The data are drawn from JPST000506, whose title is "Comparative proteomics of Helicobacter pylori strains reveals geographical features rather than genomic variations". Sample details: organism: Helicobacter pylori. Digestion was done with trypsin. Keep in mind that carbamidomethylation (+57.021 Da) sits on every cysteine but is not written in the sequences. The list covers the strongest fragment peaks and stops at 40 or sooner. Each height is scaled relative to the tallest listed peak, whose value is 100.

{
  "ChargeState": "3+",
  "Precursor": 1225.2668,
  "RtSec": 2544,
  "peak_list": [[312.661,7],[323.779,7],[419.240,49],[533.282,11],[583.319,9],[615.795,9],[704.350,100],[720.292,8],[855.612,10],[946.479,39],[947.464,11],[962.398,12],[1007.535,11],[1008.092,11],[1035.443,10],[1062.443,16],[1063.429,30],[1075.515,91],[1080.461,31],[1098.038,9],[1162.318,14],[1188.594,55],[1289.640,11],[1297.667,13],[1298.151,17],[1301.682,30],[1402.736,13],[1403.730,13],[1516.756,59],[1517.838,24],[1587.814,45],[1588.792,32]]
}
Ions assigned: 419.240: y3; 533.282: y4; 704.350: y6; 720.292: b7-NH3; 946.479: y8; 962.398: b9-NH3; 1007.535: y18++; 1062.443: b10-H2O; 1063.429: b10-NH3; 1075.515: y9; 1080.461: b10; 1188.594: y10; 1297.667: y23++; 1301.682: y11; 1402.736: y12; 1403.730: y12 13C; 1516.756: y13; 1587.814: y14
Leading candidate: TSTADFNNQTPQINQAQNLANTLIQ[Deamidated]ELGNNPFR (strong)
Calculated monoisotopic mass: 3672.7768 Da
Mass error: +0.5 ppm
Protein: Outer membrane protein (EC547_00210, A0AB37V146)
Observed mass: 3672.779 Da
Order not shown by the fragments: T1-T10, P11-Q15, A16-L19, E26-L27, G28-N29, P31-R33